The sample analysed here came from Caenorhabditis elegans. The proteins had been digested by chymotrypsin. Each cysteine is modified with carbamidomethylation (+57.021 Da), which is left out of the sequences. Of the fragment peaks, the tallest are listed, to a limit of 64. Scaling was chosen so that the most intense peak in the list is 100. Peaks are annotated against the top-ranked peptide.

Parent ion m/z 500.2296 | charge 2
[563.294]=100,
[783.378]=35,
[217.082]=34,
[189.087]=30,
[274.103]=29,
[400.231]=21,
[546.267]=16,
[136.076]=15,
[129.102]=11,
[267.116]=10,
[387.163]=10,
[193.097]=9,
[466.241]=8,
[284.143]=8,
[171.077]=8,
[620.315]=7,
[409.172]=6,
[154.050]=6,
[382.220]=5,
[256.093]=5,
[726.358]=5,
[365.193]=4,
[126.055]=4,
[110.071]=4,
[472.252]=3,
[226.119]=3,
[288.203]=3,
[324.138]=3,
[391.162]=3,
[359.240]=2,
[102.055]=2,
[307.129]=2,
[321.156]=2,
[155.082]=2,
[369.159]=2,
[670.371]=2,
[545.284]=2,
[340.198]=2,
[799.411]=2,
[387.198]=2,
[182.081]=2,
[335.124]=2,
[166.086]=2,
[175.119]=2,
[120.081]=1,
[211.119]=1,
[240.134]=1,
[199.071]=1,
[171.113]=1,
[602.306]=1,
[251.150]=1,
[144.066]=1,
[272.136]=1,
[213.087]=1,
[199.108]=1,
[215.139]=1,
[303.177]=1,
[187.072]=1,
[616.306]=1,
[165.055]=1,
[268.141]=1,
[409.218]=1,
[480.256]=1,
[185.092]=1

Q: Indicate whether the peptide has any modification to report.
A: Nope.

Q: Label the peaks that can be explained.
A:
182.08,y1
409.22,y3
466.24,y4
563.29,y5
726.36,y6
783.38,y7
217.08,b2
274.10,b3
321.16,y2-NH3
546.27,y5-NH3
199.07,b2-H2O
256.09,b3-H2O
189.09,a2
155.08,PG internal
187.07,EG internal
226.12,PGA internal
382.22,PGAR internal
102.06,Imm-E
136.08,Imm-Y

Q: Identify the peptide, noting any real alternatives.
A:
1. SEGYPGARY | 0.99